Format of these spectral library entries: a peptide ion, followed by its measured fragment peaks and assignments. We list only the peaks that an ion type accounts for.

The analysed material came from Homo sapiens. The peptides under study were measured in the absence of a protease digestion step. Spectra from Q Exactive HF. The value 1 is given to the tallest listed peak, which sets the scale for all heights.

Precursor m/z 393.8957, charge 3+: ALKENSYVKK
(129.102 1.000) [y1-H2O]
(995.554 0.476) [y8]
(157.134 0.452) [a2]
(867.460 0.422) [y7]
(136.076 0.298) [imm Y]
(978.528 0.236) [y8-NH3]
(275.208 0.217) [y2]
(147.113 0.214) [y1]
(554.823 0.176) [y9 2+]
(374.277 0.173) [y3]
(130.086 0.145) [y1-NH3]
(738.416 0.114) [y6]
(849.448 0.109) [y7-H2O]
(537.341 0.102) [y4]
(228.171 0.094) [internal VK]
(624.375 0.082) [y5]
(643.342 0.076) [b6]
(257.198 0.070) [y2-H2O]
(185.129 0.069) [b2]
(242.187 0.055) [internal LK]
(489.276 0.043) [y8-H2O 2+]
(434.233 0.039) [y7 2+]
Conf.: almost certain, 99%